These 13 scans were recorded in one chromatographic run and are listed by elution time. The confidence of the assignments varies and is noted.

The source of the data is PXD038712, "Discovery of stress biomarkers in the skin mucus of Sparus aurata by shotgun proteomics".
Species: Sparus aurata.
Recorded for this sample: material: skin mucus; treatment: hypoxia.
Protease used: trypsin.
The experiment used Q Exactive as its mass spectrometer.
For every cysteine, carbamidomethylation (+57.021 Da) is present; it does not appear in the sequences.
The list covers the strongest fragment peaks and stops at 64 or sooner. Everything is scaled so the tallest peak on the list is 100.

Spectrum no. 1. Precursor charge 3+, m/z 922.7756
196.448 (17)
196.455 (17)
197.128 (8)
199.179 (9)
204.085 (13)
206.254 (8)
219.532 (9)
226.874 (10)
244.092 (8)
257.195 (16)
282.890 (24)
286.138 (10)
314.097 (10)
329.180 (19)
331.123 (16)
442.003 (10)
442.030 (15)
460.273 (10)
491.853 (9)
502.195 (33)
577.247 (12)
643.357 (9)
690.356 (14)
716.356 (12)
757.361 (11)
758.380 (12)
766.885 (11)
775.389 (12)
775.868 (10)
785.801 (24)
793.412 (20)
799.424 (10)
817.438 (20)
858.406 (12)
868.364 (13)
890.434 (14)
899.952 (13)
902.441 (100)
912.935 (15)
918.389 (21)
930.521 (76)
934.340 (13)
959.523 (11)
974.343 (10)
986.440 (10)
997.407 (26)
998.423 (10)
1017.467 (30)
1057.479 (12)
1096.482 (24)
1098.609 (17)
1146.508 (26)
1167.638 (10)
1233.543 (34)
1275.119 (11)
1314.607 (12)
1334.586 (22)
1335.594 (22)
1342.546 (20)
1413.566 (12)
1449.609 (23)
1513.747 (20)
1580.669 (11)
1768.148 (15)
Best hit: KKPSSSTTLPASMDTSEDPDTEEALK at M+1 - 99%
Theoretical neutral mass: 2764.2960 Da | Cleavages seen: 12 of 25 | Order not shown by the fragments: P3-T8, P10-A11, S12-M13, P19-D20, T21-E22, E23-K26
Interpreted peaks: 460.273 -> y4+, 690.356 -> y6+, 902.441 -> y8+, 1017.467 -> y9+, 1146.508 -> y10+, 1233.543 -> y11+, 1334.586 -> y12+, 1449.609 -> y13+, 918.389 -> y17++, 257.195 -> b2+, 817.438 -> b8+, 930.521 -> b9+, 1098.609 -> b11+, 716.356 -> b14++, 766.885 -> b15++, 799.424 -> b8-H2O+, 1167.638 -> b12-H2O+, 502.195 -> int PASMD, 1335.594 -> y12+ isotope

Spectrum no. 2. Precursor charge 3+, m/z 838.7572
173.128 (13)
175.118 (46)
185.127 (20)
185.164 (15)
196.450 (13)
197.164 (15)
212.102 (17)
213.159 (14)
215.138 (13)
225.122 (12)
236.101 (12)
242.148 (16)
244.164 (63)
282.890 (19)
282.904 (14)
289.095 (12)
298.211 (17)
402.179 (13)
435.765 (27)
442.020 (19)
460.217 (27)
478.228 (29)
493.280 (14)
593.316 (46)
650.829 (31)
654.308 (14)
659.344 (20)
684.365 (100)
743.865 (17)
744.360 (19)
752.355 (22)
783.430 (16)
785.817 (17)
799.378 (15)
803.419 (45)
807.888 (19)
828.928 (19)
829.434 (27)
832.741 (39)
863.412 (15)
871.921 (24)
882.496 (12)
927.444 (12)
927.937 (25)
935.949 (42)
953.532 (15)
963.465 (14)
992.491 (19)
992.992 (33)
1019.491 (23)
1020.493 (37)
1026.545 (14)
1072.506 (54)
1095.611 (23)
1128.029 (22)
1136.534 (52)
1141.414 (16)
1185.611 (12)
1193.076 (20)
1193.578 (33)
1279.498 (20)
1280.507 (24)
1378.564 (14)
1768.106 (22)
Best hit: KIQCLQQQADDAEDRAQVLQR at M+1 - 99%
Theoretical neutral mass: 2512.2452 Da | Cleavages seen: 12 of 20 | Order not shown by the fragments: L5-Q6, A9-D10, A12-E13, R15-Q20
Interpreted peaks: 175.118 -> y1+, 435.765 -> y7++, 493.280 -> y8++, 593.316 -> y10++, 650.829 -> y11++, 743.865 -> y13++, 807.888 -> y14++, 871.921 -> y15++, 992.491 -> y17++, 1072.506 -> y18++, 1136.534 -> y19++, 1193.076 -> y20++, 799.378 -> y14-NH3++, 863.412 -> y15-NH3++, 927.444 -> y16-NH3++, 1128.029 -> y19-NH3++, 832.741 -> precursor-NH3+++, 402.179 -> int IQC, 744.360 -> y13++ isotope, 992.992 -> y17++ isotope, 1193.578 -> y20++ isotope

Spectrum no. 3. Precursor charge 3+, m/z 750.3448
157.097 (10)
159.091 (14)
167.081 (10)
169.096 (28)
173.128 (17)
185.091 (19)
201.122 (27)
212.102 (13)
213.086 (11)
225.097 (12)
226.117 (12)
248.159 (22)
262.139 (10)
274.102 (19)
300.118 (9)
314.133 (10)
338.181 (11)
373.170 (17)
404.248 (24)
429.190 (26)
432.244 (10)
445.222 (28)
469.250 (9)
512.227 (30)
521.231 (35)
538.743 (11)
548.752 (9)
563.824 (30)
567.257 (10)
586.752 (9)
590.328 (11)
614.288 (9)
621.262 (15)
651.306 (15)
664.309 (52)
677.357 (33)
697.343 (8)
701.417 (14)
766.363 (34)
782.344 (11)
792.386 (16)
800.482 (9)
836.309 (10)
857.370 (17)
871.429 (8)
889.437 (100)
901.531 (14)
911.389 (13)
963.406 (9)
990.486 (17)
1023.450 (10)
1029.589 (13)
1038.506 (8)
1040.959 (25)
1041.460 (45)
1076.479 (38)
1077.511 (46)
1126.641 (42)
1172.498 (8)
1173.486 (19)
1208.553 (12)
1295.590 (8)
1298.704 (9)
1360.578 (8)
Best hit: PASGRPMCPSMSTPDSWGVTK - 99%
Theoretical neutral mass: 2248.0075 Da | Cleavages seen: 15 of 20 | Order not shown by the fragments: S3-R5, P6-M7, G18-V19, T20-K21
Interpreted peaks: 248.159 -> y2+, 404.248 -> y4+, 590.328 -> y5+, 677.357 -> y6+, 792.386 -> y7+, 889.437 -> y8+, 445.222 -> y8++, 990.486 -> y9+, 1077.511 -> y10+, 1208.553 -> y11+, 1295.590 -> y12+, 1040.959 -> y19++, 1076.479 -> y20++, 169.096 -> b2+, 469.250 -> b5+, 697.343 -> b7+, 857.370 -> b8+, 429.190 -> b8++, 1041.460 -> b10+, 521.231 -> b10++, 1172.498 -> b11+, 586.752 -> b11++, 1360.578 -> b13+, 871.429 -> y8-H2O+, 1023.450 -> b10-H2O+, 512.227 -> b10-H2O++, 621.262 -> b12-H2O++, 157.097 -> int GV, 167.081 -> int PS-H2O, 173.128 -> int VT-CO, 185.091 -> int PS, 201.122 -> int VT, 213.086 -> int PD, 300.118 -> int PDS, 314.133 -> int TPD, 159.091 -> immonium W

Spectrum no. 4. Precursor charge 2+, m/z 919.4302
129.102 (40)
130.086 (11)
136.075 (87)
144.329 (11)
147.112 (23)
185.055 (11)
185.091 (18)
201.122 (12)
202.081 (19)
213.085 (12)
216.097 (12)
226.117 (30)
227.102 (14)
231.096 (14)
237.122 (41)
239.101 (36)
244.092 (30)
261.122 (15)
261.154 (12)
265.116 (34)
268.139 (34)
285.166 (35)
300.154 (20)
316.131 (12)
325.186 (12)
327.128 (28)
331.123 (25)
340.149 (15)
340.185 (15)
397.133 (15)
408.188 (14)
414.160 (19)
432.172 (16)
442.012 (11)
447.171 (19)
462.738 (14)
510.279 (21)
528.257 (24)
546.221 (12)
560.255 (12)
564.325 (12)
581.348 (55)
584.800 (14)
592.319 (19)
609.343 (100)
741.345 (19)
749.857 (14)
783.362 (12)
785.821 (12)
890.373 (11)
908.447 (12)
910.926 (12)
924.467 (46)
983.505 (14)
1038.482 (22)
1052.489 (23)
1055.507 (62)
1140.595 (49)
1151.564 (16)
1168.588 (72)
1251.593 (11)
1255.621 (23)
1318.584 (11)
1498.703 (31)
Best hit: QRPQVPSMMISNETYG - 99%
Theoretical neutral mass: 1836.8499 Da | Cleavages seen: 9 of 15 | Order not shown by the fragments: Q1-R2, P3-Q4, P6-M8, N12-E13, Y15-G16
Interpreted peaks: 239.101 -> y2+, 340.149 -> y3+, 285.166 -> b2+, 510.279 -> b4+, 609.343 -> b5+, 924.467 -> b8+, 462.738 -> b8++, 1055.507 -> b9+, 528.257 -> b9++, 1168.588 -> b10+, 584.800 -> b10++, 1255.621 -> b11+, 1498.703 -> b13+, 749.857 -> b13++, 268.139 -> b2-NH3+, 592.319 -> b5-NH3+, 1038.482 -> b9-NH3+, 1151.564 -> b10-NH3+, 741.345 -> b13-NH3++, 581.348 -> a5+, 1140.595 -> a10+, 185.091 -> int PS, 201.122 -> int IS, 202.081 -> int SN, 213.085 -> int ET-H2O, 216.097 -> int NE-CO, 226.117 -> int PQ, 231.096 -> int ET, 237.122 -> int TY-CO, 244.092 -> int NE, 265.116 -> int TY, 316.131 -> int PSM, 325.186 -> int PQV, 331.123 -> int SNE, 432.172 -> int SNET, 447.171 -> int PSMM, 560.255 -> int PSMMI, 136.075 -> immonium Y

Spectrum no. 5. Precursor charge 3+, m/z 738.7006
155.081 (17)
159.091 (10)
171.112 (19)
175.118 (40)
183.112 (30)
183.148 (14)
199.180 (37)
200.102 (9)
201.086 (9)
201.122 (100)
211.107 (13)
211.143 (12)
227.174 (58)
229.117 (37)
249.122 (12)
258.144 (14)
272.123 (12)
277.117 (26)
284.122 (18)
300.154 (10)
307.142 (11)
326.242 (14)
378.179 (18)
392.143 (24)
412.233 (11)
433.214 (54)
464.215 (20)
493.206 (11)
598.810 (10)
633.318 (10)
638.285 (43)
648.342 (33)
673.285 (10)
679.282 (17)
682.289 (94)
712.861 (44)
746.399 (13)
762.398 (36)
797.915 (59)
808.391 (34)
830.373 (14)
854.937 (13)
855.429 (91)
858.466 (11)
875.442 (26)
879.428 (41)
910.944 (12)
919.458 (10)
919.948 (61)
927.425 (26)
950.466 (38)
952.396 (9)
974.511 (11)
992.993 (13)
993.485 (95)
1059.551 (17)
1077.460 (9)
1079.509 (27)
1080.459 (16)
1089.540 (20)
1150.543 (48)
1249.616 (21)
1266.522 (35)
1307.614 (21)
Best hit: EVFEDAVEVRLPPGQN(deam)GSNR - 95%
Theoretical neutral mass: 2213.0713 Da | Cleavages seen: 12 of 19 | Order not shown by the fragments: E1-V2, F3-E4, R10-L11, P13-N16, S18-N19
Interpreted peaks: 175.118 -> y1+, 433.214 -> y4+, 830.373 -> y8+, 927.425 -> y9+, 464.215 -> y9++, 598.810 -> y11++, 648.342 -> y12++, 712.861 -> y13++, 762.398 -> y14++, 797.915 -> y15++, 855.429 -> y16++, 993.485 -> y18++, 229.117 -> b2+, 919.948 -> b17++, 211.107 -> b2-H2O+, 673.285 -> b6-H2O+, 910.944 -> b17-H2O++, 201.122 -> a2+, 155.081 -> int PG, 171.112 -> int AV, 183.148 -> int LP-CO, 211.143 -> int LP, 249.122 -> int FE-CO, 277.117 -> int FE, 300.154 -> int AVE, 392.143 -> int FED

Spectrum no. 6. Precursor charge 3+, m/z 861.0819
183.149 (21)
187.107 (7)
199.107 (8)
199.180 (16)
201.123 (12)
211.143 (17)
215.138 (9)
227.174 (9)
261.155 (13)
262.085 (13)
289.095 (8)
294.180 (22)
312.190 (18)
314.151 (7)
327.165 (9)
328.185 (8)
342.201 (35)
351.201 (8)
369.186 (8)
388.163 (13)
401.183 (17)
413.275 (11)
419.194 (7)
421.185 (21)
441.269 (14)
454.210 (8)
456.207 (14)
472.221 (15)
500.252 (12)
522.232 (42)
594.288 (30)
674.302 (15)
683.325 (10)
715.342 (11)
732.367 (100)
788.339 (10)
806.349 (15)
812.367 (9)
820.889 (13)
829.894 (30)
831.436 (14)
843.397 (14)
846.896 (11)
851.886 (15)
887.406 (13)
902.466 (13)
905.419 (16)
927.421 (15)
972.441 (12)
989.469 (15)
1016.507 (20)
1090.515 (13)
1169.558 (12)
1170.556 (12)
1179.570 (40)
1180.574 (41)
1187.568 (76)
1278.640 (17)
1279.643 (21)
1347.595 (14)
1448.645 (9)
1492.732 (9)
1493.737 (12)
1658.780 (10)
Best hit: VTMSVQCVP(ox)LTCPTQEPITCNK at M+2 - 90%
Theoretical neutral mass: 2578.1900 Da | Cleavages seen: 13 of 21 | Order not shown by the fragments: V1-T2, M3-S4, V5-C7, P9-L10, Q15-E16, P17-I18, N21-K22
Interpreted peaks: 261.155 -> y2+, 421.185 -> y3+, 522.232 -> y4+, 732.367 -> y6+, 989.469 -> y8+, 1090.515 -> y9+, 1187.568 -> y10+, 594.288 -> y10++, 1347.595 -> y11+, 674.302 -> y11++, 1448.645 -> y12+, 201.123 -> b2+, 419.194 -> b4+, 806.349 -> b7+, 905.419 -> b8+, 715.342 -> y6-NH3+, 843.397 -> y7-H2O+, 972.441 -> y8-NH3+, 1169.558 -> y10-H2O+, 314.151 -> b3-H2O+, 401.183 -> b4-H2O+, 500.252 -> b5-H2O+, 788.339 -> b7-H2O+, 887.406 -> b8-H2O+, 183.149 -> int PI-CO, 187.107 -> int SV, 199.107 -> int PT, 211.143 -> int PI, 215.138 -> int LT, 262.085 -> int TC, 289.095 -> int QC, 294.180 -> int PIT-H2O, 312.190 -> int PIT, 327.165 -> int PTQ, 328.185 -> int P(ox)LT, 388.163 -> int VQC, 456.207 -> int PTQE, 472.221 -> int LTCP, 1170.556 -> y10-H2O+ isotope

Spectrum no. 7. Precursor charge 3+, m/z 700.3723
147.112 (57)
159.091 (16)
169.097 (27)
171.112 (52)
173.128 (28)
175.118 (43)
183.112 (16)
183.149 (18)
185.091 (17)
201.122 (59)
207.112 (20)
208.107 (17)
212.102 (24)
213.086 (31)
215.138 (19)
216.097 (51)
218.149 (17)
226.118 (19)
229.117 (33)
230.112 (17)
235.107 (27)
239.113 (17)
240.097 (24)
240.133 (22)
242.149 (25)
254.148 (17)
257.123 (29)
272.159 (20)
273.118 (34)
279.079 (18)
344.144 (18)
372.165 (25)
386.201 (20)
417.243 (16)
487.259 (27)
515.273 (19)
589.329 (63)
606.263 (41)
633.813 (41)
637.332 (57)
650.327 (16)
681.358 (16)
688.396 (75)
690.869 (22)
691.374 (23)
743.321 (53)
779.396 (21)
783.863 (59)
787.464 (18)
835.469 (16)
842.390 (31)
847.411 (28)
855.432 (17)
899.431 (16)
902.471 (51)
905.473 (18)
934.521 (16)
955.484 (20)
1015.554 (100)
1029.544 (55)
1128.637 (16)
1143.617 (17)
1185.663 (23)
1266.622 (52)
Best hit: GLLQEYKPDVIVHCAAER at M+1 - 90%
Theoretical neutral mass: 2097.0677 Da | Cleavages seen: 7 of 17 | Order not shown by the fragments: G1-L2, L3-E5, Y6-K7, P8-I11, C14-E17
Interpreted peaks: 175.118 -> y1+, 606.263 -> y5+, 743.321 -> y6+, 372.165 -> y6++, 842.390 -> y7+, 1266.622 -> y11+, 633.813 -> y11++, 779.396 -> y13++, 171.112 -> b2+, 899.431 -> y15-NH3++

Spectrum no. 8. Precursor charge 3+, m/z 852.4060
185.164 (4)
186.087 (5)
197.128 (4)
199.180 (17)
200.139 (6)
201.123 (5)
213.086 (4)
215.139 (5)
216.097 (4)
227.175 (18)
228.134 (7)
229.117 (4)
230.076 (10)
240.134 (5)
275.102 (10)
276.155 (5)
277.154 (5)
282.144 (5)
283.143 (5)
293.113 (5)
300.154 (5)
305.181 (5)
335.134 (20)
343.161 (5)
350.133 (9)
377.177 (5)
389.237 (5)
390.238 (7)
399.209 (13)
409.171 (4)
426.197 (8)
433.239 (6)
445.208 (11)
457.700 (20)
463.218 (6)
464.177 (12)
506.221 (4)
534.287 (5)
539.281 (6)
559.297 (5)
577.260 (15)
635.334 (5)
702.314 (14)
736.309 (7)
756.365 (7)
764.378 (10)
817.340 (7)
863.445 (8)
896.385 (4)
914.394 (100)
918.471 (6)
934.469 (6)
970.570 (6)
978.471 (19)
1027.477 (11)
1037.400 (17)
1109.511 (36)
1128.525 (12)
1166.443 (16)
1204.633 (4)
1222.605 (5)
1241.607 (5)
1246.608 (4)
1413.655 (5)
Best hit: HIDGAYVYQNETEVGEGVNAM(ox)IK at M+2 - 50%
Interpreted peaks: 934.469 -> y9+, 756.365 -> b7+, 1246.608 -> y12-NH3+

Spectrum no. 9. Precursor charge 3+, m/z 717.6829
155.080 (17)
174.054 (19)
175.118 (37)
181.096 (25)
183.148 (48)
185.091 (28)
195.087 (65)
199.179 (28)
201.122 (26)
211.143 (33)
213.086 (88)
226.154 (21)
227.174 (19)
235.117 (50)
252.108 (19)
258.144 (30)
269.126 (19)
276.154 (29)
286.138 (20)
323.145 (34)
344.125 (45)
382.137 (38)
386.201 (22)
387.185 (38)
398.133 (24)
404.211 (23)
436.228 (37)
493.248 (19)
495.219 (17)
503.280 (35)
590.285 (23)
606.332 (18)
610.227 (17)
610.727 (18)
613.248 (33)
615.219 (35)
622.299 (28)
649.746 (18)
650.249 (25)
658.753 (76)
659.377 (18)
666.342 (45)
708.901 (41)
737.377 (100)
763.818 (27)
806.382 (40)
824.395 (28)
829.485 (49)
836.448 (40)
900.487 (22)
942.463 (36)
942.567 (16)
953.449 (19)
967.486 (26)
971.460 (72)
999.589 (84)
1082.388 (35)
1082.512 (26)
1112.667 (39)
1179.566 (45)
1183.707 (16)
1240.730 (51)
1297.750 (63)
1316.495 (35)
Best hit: EGPKPMPSFPDMVAYVQEK at M+1 - 99%
Theoretical neutral mass: 2149.0224 Da | Cleavages seen: 10 of 18 | Order not shown by the fragments: E1-S8, E18-K19
Interpreted peaks: 276.154 -> y2+, 404.211 -> y3+, 503.280 -> y4+, 666.342 -> y5+, 737.377 -> y6+, 836.448 -> y7+, 967.486 -> y8+, 1082.512 -> y9+, 1179.566 -> y10+, 590.285 -> y10++, 824.395 -> b8+, 971.460 -> b9+, 258.144 -> y2-H2O+, 386.201 -> y3-H2O+, 387.185 -> y3-NH3+, 622.299 -> b6-H2O+, 806.382 -> b8-H2O+, 953.449 -> b9-H2O+, 344.125 -> int PDM

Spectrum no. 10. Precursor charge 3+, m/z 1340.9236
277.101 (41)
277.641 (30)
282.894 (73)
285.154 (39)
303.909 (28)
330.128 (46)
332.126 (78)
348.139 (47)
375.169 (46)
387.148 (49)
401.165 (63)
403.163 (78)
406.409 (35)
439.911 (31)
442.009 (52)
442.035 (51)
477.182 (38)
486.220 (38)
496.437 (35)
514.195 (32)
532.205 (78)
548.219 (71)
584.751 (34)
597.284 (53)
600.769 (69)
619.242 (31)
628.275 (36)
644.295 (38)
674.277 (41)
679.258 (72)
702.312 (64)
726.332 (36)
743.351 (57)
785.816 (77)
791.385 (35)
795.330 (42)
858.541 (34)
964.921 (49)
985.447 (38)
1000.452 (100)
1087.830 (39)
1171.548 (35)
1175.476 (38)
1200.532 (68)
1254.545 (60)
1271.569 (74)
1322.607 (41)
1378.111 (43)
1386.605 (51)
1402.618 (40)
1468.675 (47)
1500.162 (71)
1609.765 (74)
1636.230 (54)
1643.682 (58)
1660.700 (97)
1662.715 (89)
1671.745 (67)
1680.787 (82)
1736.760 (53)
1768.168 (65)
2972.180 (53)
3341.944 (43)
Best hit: QEEVKEEEQAAMEEPAAVEEKEQ(deam)EQVEAAAMAEAEE at M+1 - 60%; or QEEVKEEEQAAMEEPAAVEEKEQEQ(deam)VEAAAMAEAEE at M+1 - 15%; or QEEVKEEEQAAMEEPAAVEEKEQEQVEAAAMAEAEE at M+2 - 10%
The extra dalton could be deamidation or an isotope peak.
Interpreted peaks, taking the likeliest candidate: 277.101 -> y2+, 348.139 -> y3+, 477.182 -> y4+, 548.219 -> y5+, 679.258 -> y6+, 387.148 -> b3+, 486.220 -> b4+, 743.351 -> b6+, 1200.532 -> b10+, 600.769 -> b10++, 1271.569 -> b11+, 1402.618 -> b12+, 1660.700 -> b14+, 1386.605 -> b24++, 1500.162 -> b26++, 1736.760 -> b31++, 330.128 -> y3-H2O+, 597.284 -> b5-NH3+, 726.332 -> b6-NH3+, 1254.545 -> b11-NH3+, 1643.682 -> b14-NH3+, 1662.715 -> b30-NH3++, 332.126 -> int AME, 401.165 -> int AEAE, 403.163 -> int AAME

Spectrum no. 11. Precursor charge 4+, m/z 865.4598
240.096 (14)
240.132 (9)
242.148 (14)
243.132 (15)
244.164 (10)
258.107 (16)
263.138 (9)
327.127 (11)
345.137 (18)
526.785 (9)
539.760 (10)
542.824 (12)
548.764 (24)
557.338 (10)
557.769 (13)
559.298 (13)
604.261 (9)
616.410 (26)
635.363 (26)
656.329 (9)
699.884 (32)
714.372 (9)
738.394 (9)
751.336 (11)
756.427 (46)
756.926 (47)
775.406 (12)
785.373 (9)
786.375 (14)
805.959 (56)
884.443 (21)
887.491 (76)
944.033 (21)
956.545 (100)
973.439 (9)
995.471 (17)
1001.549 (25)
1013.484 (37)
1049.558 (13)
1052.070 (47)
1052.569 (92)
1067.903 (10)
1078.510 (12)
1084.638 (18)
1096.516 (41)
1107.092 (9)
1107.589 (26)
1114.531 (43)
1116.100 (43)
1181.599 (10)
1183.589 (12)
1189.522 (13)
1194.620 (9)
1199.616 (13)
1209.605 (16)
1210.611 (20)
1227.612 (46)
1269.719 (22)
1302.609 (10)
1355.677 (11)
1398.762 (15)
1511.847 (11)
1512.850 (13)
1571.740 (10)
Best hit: EQLEREVETIQTDIYVLEGQKPQDTIVKR at M+1 - 99%
Theoretical neutral mass: 3456.8100 Da | Cleavages seen: 18 of 28 | Order not shown by the fragments: E1-Q2, L3-R5, G19-Q20, P22-D24, T25-R29
Interpreted peaks: 616.410 -> y5+, 956.545 -> y8+, 1084.638 -> y9+, 542.824 -> y9++, 1269.719 -> y11+, 635.363 -> y11++, 1398.762 -> y12+, 699.884 -> y12++, 1511.847 -> y13+, 756.427 -> y13++, 805.959 -> y14++, 887.491 -> y15++, 944.033 -> y16++, 1001.549 -> y17++, 1052.070 -> y18++, 1116.100 -> y19++, 258.107 -> b2+, 656.329 -> b5+, 785.373 -> b6+, 884.443 -> b7+, 1013.484 -> b8+, 1114.531 -> b9+, 557.769 -> b9++, 1227.612 -> b10+, 1355.677 -> b11+, 1571.740 -> b13+, 786.375 -> b13++, 1107.092 -> y19-H2O++, 1107.589 -> y19-NH3++, 240.096 -> b2-H2O+, 995.471 -> b8-H2O+, 1096.516 -> b9-H2O+, 548.764 -> b9-H2O++, 1209.605 -> b10-H2O+, 1199.616 -> a10+, 242.148 -> int QL, 243.132 -> int LE, 263.138 -> int YV, 327.127 -> int QTD-H2O, 345.137 -> int QTD, 756.926 -> y13++ isotope, 1052.569 -> y18++ isotope, 1210.611 -> b10-H2O+ isotope, 1512.850 -> y13+ isotope

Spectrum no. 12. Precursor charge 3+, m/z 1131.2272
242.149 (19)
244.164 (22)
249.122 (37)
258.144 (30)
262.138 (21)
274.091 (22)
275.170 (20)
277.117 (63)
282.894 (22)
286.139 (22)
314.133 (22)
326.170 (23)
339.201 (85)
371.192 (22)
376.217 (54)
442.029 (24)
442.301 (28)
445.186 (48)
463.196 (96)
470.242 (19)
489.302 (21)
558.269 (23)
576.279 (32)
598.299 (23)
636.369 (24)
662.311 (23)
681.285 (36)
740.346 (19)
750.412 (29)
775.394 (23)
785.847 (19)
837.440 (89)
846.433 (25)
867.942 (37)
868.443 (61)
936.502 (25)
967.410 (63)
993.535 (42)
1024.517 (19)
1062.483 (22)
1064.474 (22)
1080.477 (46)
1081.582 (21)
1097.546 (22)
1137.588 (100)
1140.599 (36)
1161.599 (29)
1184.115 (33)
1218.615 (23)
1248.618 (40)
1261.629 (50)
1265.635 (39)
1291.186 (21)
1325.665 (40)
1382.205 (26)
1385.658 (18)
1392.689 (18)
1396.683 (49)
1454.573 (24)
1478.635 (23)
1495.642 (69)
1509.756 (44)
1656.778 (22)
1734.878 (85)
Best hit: EFWLPDTFGYSAQLPQIMQGSGVSNFLTQK at M+2 - 98%
Theoretical neutral mass: 3388.6438 Da | Cleavages seen: 16 of 29 | Order not shown by the fragments: E1-F2, P5-L14, P15-Q16, G20-S21, Q29-K30
Interpreted peaks: 275.170 -> y2+, 376.217 -> y3+, 489.302 -> y4+, 636.369 -> y5+, 750.412 -> y6+, 837.440 -> y7+, 936.502 -> y8+, 993.535 -> y9+, 1137.588 -> y11+, 1265.635 -> y12+, 1396.683 -> y13+, 1509.756 -> y14+, 1734.878 -> y16+, 867.942 -> y16++, 277.117 -> b2+, 463.196 -> b3+, 576.279 -> b4+, 258.144 -> y2-NH3+, 1248.618 -> y12-NH3+, 445.186 -> b3-H2O+, 558.269 -> b4-H2O+, 249.122 -> a2+, 242.149 -> int QL, 314.133 -> int PDT, 326.170 -> int LPD, 339.201 -> int QLP, 470.242 -> int PQIM, 598.299 -> int PQIMQ, 681.285 -> int PDTFGY, 868.443 -> y16++ isotope

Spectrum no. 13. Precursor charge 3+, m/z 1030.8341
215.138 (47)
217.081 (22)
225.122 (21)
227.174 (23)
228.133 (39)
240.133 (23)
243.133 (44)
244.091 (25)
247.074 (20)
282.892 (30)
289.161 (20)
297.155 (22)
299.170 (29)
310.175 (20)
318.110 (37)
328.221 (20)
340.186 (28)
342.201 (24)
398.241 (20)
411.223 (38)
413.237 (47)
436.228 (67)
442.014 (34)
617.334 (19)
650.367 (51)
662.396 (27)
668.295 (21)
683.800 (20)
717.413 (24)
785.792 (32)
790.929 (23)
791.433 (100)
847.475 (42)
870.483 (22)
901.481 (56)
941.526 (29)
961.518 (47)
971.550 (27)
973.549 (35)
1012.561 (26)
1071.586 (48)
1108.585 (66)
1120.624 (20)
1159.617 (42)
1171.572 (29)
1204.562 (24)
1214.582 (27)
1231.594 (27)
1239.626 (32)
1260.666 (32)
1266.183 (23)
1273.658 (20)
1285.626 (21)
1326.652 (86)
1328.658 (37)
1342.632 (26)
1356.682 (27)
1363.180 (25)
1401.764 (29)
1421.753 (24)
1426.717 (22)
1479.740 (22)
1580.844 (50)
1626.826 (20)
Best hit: GMGTVTFDM(ox)PLEAVQAVSMFNGQLLFNR at M+1 - 50%; or GM(ox)GTVTFDMPLEAVQAVSMFNGQLLFNR at M+1 - 35%
Localization is not certain.
Interpreted peaks, taking the likeliest candidate: 289.161 -> y2+, 436.228 -> y3+, 662.396 -> y5+, 847.475 -> y7+, 961.518 -> y8+, 1108.585 -> y9+, 1239.626 -> y10+, 1326.652 -> y11+, 1479.740 -> y13-NH3+, 1363.180 -> y24-H2O++, 299.170 -> int AVQ, 340.186 -> int PLE, 398.241 -> int VQAV, 411.223 -> int PLEA, 413.237 -> int LEAV